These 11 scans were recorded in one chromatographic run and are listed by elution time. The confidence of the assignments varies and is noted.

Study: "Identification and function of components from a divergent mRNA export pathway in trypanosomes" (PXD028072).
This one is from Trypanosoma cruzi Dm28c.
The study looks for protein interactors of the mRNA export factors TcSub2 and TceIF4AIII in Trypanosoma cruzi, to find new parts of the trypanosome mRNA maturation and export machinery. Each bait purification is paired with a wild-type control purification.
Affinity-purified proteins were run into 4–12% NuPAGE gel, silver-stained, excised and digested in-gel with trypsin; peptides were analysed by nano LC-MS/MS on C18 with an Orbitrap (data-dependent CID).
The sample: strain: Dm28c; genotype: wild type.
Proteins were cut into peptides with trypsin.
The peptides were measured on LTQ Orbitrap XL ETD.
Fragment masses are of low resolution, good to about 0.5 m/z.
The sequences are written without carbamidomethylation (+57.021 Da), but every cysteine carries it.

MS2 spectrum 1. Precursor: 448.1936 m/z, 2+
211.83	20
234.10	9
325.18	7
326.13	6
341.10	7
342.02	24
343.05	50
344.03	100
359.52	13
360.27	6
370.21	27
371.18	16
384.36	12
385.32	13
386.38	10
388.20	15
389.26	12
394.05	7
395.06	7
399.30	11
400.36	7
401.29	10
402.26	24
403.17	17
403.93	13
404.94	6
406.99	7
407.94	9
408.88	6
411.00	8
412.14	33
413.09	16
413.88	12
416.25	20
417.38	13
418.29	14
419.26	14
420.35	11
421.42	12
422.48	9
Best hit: no peptide assigned
Observed mass: 894.373 Da

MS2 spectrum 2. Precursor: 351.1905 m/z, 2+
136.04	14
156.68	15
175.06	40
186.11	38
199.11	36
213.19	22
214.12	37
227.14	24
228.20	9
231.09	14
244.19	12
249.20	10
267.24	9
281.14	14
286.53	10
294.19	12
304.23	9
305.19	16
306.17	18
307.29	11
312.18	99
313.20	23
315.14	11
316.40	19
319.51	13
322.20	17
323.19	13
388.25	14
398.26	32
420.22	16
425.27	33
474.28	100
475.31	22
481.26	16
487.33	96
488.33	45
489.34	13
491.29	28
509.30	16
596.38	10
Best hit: unidentified
Observed mass: 700.366 Da

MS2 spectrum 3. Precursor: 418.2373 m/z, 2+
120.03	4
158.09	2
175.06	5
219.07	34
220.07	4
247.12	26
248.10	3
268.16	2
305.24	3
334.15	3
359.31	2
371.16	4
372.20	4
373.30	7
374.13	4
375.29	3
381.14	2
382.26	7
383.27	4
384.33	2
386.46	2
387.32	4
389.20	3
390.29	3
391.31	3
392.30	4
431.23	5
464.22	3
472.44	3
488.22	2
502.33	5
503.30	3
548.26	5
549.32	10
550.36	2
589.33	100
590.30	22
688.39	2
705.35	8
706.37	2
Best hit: FVSAGVQK
Confidence in the match: strong
Not ruled out: n/a
Molecular formula: C38H62N10O11
Theoretical neutral mass: 834.4600 Da
From protein: ATP synthase F1 subunit gamma protein (TCDM_04251, V5BLX9)
Observed mass: 834.460 Da
Peaks accounted for: 219.07 [a2] | 247.12 [b2] | 334.15 [b3] | 431.23 [y4] | 502.33 [y5] | 589.33 [y6] | 590.30 [y6 isotope] | 688.39 [y7]

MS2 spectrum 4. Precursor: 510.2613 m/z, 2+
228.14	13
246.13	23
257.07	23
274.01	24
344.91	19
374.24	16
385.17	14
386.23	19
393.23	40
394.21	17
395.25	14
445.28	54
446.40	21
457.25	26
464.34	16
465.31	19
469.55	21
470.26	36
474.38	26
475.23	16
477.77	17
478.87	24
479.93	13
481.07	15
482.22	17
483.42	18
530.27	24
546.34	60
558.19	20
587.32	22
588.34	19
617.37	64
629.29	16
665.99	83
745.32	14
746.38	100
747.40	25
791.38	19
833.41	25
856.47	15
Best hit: WSEATAQVK
Confidence in the match: very strong
Not ruled out: n/a
Molecular formula: C45H70N12O15
Theoretical neutral mass: 1018.5084 Da
Observed mass: 1018.508 Da
Peaks accounted for: 228.14 [y2-H2O] | 246.13 [y2 or a2] | 274.01 [b2] | 374.24 [y3] | 385.17 [b3-H2O] | 445.28 [y4] | 446.40 [y4 isotope] | 546.34 [y5] | 617.37 [y6] | 746.38 [y7] | 747.40 [y7 isotope] | 833.41 [y8] | 856.47 [b8-NH3]

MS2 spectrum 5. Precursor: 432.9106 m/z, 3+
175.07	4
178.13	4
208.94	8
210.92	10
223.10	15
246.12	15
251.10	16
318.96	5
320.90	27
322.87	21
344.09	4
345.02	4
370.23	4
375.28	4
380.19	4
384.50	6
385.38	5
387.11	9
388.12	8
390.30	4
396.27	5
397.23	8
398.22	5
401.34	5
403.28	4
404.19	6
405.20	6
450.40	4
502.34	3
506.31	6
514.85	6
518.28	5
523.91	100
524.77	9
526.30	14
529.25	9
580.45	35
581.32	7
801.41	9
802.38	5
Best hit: HIFTLRPGEAR
Confidence in the match: very strong
Not ruled out: n/a
Molecular formula: C58H93N19O15
Theoretical neutral mass: 1295.7099 Da
From protein: Hypoxanthine-guanine phosphoribosyltransferase (TCDM_05590, V5DEL0)
Observed mass: 1295.710 Da
Peaks accounted for: 175.07 [y1] | 223.10 [a2] | 246.12 [y2] | 251.10 [b2] | 370.23 [a3] | 375.28 [y3] | 380.19 [b3-H2O] | 450.40 [y8 2+] | 523.91 [y9 2+] | 526.30 [b9 2+] | 529.25 [y5] | 580.45 [y10 2+]

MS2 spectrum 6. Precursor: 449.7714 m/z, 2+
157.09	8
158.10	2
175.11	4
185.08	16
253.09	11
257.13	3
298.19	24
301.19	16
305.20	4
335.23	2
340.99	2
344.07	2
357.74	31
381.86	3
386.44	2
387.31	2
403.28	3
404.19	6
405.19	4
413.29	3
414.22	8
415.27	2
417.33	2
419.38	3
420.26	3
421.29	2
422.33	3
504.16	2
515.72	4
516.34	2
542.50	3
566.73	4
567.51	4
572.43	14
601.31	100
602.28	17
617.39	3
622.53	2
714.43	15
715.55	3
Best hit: AIIPEVTR
Confidence in the match: strong
Not ruled out: n/a
Molecular formula: C40H71N11O12
Theoretical neutral mass: 897.5284 Da
From protein: Glycerol-3-phosphate dehydrogenase (TCDM_07435, V5AUH1)
Observed mass: 897.528 Da
Peaks accounted for: 175.11 [y1] | 185.08 [b2] | 253.09 [y4 2+] | 298.19 [b3] | 301.19 [y5 2+] | 357.74 [y6 2+] | 414.22 [y7 2+] | 601.31 [y5] | 602.28 [y5 isotope] | 714.43 [y6] | 715.55 [y6 isotope]

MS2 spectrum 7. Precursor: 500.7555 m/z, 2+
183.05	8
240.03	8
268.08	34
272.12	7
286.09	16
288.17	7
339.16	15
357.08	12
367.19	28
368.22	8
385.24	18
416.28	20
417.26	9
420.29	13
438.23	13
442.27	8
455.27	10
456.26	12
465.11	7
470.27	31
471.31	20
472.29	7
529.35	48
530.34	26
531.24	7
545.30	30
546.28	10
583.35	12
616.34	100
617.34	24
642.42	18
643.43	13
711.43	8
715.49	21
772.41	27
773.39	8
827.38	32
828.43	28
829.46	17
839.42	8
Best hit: no confident match
Observed mass: 999.496 Da

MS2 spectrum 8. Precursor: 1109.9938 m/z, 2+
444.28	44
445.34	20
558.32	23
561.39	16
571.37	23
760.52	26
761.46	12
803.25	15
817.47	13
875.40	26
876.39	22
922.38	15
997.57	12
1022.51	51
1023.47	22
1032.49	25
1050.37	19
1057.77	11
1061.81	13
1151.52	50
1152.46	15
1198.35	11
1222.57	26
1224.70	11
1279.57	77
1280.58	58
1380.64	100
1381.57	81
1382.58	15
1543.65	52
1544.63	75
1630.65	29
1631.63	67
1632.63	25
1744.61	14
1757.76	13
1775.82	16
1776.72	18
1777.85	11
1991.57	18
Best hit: TETSGLSYTGAEFDAMNPAEK
Confidence in the match: strong
Not ruled out: TETSGLSYTGAEFEGMNPAEK, very weak
The evidence is split between these peptides.
Molecular formula: C94H143N23O37S
Theoretical neutral mass: 2217.9736 Da
From protein: Calcium-transporting ATPase (TCDM_06126, V5BLM1)
Observed mass: 2217.973 Da
Peaks accounted for for the leading candidate: 444.28 [y4] | 558.32 [y5] | 561.39 [a6] | 571.37 [b6-H2O] | 760.52 [y7] | 761.46 [y7 isotope] | 875.40 [y8] | 922.38 [b9-H2O] | 997.57 [b10] | 1022.51 [y9] | 1023.47 [y9 isotope] | 1151.52 [y10] | 1152.46 [y10 isotope] | 1222.57 [y11] | 1279.57 [y12] | 1280.58 [y12 isotope] | 1380.64 [y13] | 1381.57 [y13 isotope] | 1543.65 [y14] | 1630.65 [y15] | 1757.76 [b17-H2O] | 1775.82 [b17] | 1776.72 [b17 isotope]

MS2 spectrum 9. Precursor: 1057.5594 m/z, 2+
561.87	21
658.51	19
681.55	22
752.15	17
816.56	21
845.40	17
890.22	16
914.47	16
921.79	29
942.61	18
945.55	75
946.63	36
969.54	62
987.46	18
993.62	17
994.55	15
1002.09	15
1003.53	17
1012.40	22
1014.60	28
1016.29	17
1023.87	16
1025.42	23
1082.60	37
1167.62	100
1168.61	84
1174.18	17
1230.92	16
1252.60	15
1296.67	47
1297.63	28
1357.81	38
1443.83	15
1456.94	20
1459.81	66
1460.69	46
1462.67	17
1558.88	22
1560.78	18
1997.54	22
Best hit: not identified
Observed mass: 2113.104 Da

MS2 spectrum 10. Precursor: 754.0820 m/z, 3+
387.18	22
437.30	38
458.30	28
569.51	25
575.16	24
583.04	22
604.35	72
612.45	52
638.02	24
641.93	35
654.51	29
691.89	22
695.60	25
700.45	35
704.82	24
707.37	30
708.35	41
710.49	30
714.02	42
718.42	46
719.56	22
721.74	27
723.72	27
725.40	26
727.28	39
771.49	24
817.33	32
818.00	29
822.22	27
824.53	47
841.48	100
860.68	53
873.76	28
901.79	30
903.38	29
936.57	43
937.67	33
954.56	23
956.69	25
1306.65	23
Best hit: LPLLPGFNPEEVLNDPVLQR
Confidence in the match: strong
Not ruled out: n/a
Molecular formula: C104H166N26O30
Theoretical neutral mass: 2259.2263 Da
From protein: DNA repair protein (TCDM_04565, V5BKT9)
Observed mass: 2259.224 Da
Peaks accounted for: 437.30 [b4] | 583.04 [y10-H2O 2+] | 604.35 [b11 2+] | 612.45 [y5] | 704.82 [y12 2+] | 710.49 [b13 2+] | 727.28 [y6] | 841.48 [y7] | 873.76 [b16 2+] | 954.56 [y8] | 1306.65 [b12]

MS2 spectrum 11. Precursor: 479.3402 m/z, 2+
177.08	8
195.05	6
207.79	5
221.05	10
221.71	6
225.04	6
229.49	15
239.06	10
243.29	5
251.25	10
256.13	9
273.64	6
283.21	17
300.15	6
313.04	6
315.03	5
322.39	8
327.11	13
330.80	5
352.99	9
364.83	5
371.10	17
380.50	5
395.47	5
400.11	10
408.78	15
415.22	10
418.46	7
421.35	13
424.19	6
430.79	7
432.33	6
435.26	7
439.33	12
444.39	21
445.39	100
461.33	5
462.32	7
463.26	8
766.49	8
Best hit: none found
Observed mass: 956.666 Da